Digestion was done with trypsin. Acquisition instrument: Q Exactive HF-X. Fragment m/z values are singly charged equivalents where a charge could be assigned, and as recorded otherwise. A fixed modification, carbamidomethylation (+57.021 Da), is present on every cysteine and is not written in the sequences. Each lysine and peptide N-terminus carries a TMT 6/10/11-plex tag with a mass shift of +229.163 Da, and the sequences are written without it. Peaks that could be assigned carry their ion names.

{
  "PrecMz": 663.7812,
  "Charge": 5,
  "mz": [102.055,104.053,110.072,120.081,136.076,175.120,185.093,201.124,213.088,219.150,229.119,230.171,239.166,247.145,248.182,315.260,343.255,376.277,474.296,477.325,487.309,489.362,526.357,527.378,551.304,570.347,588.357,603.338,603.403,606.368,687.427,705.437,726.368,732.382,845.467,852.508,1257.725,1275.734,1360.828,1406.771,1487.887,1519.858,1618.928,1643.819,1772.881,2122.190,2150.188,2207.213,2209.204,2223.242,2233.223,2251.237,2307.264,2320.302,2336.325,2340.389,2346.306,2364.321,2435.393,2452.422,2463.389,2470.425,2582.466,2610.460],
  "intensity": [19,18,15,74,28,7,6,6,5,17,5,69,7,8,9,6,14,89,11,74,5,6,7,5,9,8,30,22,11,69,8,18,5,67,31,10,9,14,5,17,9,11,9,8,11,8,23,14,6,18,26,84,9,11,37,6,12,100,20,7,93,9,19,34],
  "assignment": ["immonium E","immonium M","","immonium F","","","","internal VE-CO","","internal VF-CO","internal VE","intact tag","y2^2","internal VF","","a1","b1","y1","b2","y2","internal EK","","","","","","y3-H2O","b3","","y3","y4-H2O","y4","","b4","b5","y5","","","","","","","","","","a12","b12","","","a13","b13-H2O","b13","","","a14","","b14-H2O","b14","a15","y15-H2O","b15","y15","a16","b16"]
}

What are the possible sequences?
LMEEIMSEKENKTIVFVETK
Est. probability: 99%

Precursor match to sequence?
Calculation gives m/z 663.7810, hence an error of +0.2 ppm.

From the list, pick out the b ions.
b1, b2, b3, b4, b5, b12, b13, b14, b15 and b16.

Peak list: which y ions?
y1, y2, y3, y4, y5 and y15.